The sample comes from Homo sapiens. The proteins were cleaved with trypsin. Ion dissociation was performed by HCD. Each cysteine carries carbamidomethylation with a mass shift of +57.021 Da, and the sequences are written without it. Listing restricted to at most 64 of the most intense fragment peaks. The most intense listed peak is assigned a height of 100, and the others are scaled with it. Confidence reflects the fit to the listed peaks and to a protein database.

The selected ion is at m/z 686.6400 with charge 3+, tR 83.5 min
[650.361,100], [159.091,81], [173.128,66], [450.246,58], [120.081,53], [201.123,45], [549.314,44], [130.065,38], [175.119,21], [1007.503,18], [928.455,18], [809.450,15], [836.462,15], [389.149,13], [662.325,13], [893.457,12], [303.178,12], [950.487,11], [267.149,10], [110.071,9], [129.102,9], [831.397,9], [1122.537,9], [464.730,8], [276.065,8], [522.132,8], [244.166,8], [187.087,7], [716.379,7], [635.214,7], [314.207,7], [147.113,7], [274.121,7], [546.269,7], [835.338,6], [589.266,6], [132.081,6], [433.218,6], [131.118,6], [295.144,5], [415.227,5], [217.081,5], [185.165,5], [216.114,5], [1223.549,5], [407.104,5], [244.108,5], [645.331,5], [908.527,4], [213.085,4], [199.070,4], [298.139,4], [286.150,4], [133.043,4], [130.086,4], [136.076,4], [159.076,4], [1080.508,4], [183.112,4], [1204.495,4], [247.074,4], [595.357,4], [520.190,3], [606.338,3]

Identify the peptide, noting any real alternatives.
* TVLCDMDTDGGGWTVFQR, confident

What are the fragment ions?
{"y1 +R": 175.119, "y2 +Q": 303.178, "y3 +F": 450.246, "y4 +V": 549.314, "y5 +T": 650.361, "y7 +GW": 893.457, "y8 +G": 950.487, "y9 +G": 1007.503, "y10 +D": 1122.537, "b2 +TV": 201.123, "b3 +L": 314.207, "b5 +CD": 589.266, "b7 +MD": 835.338, "y2-NH3": 286.150, "y3-NH3": 433.218, "b2-H2O": 183.112, "a2": 173.128, "int(DT-H2O)": 199.070, "int(GW-CO)": 216.114, "int(DT)": 217.081, "int(GW)": 244.108, "int(DM)": 247.074, "int(LC)": 274.121, "int(CD)": 276.065, "int(LCD)": 389.149, "int(CDM)": 407.104, "int(LCDM)": 520.190, "int(CDMD)": 522.132, "immonium F": 120.081, "immonium C(cam)": 133.043, "immonium W": 159.091}

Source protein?
Ficolin-1 (FCN1, O00602), residues 143 to 160; number of other genes with the same peptide: 1.

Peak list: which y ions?
y1, y2, y3, y4, y5, y7, y8, y9 and y10.

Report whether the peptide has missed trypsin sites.
The peptide contains none.